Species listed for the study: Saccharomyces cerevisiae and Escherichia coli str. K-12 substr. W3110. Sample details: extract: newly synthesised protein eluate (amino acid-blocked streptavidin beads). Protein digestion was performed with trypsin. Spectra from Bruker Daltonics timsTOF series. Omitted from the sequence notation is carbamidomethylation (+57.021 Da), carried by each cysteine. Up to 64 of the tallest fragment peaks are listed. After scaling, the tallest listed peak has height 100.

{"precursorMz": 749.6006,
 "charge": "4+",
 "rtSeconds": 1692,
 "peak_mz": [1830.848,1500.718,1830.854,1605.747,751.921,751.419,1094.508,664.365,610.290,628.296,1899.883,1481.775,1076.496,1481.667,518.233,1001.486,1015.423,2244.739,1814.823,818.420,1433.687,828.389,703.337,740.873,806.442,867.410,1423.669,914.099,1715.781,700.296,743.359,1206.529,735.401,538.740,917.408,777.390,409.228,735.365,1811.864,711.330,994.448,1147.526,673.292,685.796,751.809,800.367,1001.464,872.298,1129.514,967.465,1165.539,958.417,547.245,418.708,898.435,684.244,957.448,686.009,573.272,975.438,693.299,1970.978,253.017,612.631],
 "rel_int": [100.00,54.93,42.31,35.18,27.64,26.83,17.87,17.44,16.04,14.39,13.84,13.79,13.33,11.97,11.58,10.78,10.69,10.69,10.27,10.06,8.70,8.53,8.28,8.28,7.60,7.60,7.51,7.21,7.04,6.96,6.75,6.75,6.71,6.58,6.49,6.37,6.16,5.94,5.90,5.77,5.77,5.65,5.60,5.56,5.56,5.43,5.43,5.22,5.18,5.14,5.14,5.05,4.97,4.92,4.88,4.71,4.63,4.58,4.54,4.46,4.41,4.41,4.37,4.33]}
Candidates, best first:
* EETGKTAFETAPQYEGKIGEQEYFDK: high, 90%
Modifications: none
Theoretical neutral mass: 2994.3771 Da
Precursor mass error: -1.3 ppm
Share of listed intensity explained: 26%
Cleavages seen: 8 of 25
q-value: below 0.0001
Protein match: Ketol-acid reductoisomerase (NADP(+)) (ilvC, P58256)
Residues: 332-357
Taxon: Escherichia coli
Order not shown by the fragments: E2-F8, E9-T10, Y14-I18, E20-K26
Fragment annotation: y7 (958.417) | y8 (1015.423) | y13 (1605.747) | y14++ (867.410) | y15 (1830.854) | y18+++ (711.330) | y25++ (1433.687) | b10 (1094.508) | b11 (1165.539) | y14-H2O (1715.781) | b6-H2O (628.296) | b9-H2O (975.438) | b10-H2O (1076.496) | b10-H2O++ (538.740) | b11-H2O (1147.526)